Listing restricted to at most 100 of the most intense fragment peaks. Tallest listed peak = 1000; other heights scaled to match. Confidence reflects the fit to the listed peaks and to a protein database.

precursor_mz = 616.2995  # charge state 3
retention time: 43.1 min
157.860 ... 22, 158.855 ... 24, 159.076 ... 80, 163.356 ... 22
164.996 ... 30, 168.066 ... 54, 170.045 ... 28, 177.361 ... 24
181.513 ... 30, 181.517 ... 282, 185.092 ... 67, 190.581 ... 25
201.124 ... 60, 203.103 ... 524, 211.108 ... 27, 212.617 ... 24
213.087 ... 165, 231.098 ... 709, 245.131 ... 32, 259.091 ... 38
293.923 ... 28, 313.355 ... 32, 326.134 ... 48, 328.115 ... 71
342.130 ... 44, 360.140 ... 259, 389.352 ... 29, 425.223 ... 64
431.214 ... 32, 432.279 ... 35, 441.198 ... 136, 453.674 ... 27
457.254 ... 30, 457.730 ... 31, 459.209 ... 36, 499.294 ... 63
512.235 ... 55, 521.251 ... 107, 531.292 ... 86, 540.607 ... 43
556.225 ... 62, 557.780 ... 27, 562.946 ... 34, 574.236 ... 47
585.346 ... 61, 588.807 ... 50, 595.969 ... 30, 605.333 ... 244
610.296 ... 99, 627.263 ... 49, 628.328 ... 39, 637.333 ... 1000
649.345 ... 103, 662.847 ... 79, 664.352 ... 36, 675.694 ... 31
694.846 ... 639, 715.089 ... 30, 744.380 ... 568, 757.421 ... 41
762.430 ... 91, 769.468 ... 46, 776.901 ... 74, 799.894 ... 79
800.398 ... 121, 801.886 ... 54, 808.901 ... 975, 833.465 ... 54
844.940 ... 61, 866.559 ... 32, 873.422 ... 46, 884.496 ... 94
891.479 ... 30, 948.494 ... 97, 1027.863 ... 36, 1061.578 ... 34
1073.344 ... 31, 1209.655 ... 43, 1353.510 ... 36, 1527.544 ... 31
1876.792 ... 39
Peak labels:
ion	m/z
y4+	521.251
y5+ +K	649.345
y6+ +I	762.430
y7+ +A	833.465
y8+ +D	948.494
y9+ +I	1061.578
y9++	531.292
y10++ +D	588.807
y11++ +P	637.333
y12++ +D	694.846
y13++ +V	744.380
y14++ +E	808.901
y15++ +E	873.422
b2+ +TE	231.098
b3+ +E	360.140
b4+ +V	459.209
b5+ +D	574.236
y4-CH4SO+	457.254
y5-CH4SO+	585.346
y7-CH4SO+	769.468
y8-CH4SO+	884.496
y9-CH4SO++	499.294
y11-CH4SO+	1209.655
y11-CH4SO++	605.333
y11-H2O++	628.328
y12-CH4SO++	662.847
y14-CH4SO++	776.901
y14-H2O++	799.894
b2-H2O+	213.087
b3-H2O+	342.130
b4-H2O+	441.198
b5-H2O+	556.225
a2+	203.103
a4+	431.214
p-H2O+++	610.296
internal-EE	259.091
internal-DPD	328.115
internal-PDIDA	512.235
y14-H2O++ iso1	800.398
Ranking:
1. TEEVDPDIDAIKAQM(+15.99)R - 99%
Precursor mass error: -0.6 ppm | Explained intensity: 80% | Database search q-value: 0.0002 | From protein: Kinesin-like protein FLA10 (FLA10, P46869) | Protein positions: 410-425 | Neutral mass: 1845.877 Da | Order not fixed by the main ion series: A13-R16

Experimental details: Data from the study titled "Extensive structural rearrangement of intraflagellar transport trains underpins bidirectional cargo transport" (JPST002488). Taxon: Chlamydomonas reinhardtii. The sample: strain: CC-4422 (dhc1b-3, mt+); genotype: dhc1b-3 temperature-sensitive dynein-2 heavy chain mutant; material: cilia; treatment: 34 °C for 10 hours, in situ DSSO cross-linking; medium: Tris-acetate-phosphate (TAP); extract: DSSO cross-linked peptides, size exclusion chromatography fraction; fraction: SEC C4. Protease used: trypsin. Instrument of acquisition: Orbitrap Eclipse.